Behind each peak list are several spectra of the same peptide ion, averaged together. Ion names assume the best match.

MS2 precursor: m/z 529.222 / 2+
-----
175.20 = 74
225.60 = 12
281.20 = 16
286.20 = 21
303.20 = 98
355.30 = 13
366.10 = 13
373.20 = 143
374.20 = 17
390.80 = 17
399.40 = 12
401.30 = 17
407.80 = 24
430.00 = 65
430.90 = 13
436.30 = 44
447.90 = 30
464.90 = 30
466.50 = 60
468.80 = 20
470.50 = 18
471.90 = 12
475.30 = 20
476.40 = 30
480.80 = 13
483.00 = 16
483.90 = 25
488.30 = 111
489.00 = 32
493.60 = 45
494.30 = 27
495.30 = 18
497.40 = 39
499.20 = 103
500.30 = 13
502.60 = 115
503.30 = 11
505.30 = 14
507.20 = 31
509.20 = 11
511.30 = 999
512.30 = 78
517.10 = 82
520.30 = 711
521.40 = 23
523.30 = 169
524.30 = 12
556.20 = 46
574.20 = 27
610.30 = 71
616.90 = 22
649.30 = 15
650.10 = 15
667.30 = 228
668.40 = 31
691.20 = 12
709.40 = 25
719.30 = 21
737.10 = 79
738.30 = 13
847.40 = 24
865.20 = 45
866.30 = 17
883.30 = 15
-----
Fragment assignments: 175.20 y1 +R, 303.20 y2 +Q, 523.30 y4 +GY, 610.30 y5 +S, 667.30 y6 +G, 407.80 y7++ +M[Oxidation], 436.30 y8++ +G, 464.90 y9++ +G, 286.20 y2-NH3, 373.20 b4-H2O, 517.10 b6-H2O, 574.20 b7-H2O, 507.20 a6, 520.30 prec-H2O++, 374.20 b4-H2O iso1, 524.30 y4 iso1, 668.40 y6 iso1
Possible identities:
1. EGGM[Oxidation]GSGYQR [99%]
Theoretical neutral mass: 1056.4295 Da
Protein match: Probable RNA-binding protein sce3 (sce3, O14369)
Taxon: Schizosaccharomyces pombe
Order not shown by the fragments: G7-Y8

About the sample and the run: Material from Schizosaccharomyces pombe was analysed. The experiment used CID for fragmentation. MS2 resolution: low (0.5 m/z tolerance).